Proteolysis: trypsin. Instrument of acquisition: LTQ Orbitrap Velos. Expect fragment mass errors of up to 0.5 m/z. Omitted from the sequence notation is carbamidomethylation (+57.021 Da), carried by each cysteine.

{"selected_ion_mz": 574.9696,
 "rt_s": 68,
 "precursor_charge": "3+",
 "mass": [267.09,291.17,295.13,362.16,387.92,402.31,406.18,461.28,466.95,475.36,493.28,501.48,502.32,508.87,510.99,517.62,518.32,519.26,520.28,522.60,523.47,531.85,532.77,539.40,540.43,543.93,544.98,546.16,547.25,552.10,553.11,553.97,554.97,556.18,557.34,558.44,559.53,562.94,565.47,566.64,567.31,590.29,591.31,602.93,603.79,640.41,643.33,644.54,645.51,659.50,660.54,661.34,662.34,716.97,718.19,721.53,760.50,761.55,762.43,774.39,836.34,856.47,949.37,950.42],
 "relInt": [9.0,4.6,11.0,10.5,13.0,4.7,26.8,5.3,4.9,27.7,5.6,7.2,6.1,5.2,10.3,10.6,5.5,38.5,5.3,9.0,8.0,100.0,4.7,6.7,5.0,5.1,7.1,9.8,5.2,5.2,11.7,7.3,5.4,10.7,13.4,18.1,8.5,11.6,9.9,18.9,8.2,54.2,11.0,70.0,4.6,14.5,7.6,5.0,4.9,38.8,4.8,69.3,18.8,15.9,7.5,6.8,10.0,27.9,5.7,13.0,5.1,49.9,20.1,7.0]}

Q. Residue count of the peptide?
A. The peptide has 17 residues.

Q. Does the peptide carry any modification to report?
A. No, there is none to report.

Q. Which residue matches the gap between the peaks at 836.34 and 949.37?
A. Peak-to-peak difference 113.03; matches leucine or isoleucine (L/I), residue mass 113.08.

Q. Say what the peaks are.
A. 531.85 = b10++; 602.93 = b12++; 661.34 = y7; 590.29 = y6; 659.50 = b13++; 519.26 = y5; 475.36 = b9++; 406.18 = y4; 949.37 = b9; 662.34 = y7 iso1; 558.44 = b11-H2O++; 716.97 = b14++; 774.39 = y8; 387.92 = y8++; 591.31 = y6 iso1; 556.18 = y16+++; 760.50 = b15++; 567.31 = b11++; 643.33 = y7-H2O; 950.42 = b9 iso1; 520.28 = y5 iso1; 836.34 = b8; 291.17 = y3

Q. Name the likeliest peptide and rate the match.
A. {"GVHVQEADLLAALDSGK": "near certain, 99%"}

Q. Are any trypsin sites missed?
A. None were missed.

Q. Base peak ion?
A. The ion b10++ gives the peak at m/z 531.85; it corresponds to the first 10 residues (GVHVQEADLL), charge 2+.

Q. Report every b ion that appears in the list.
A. b8, b9, b10, b11, b12, b13, b14 and b15.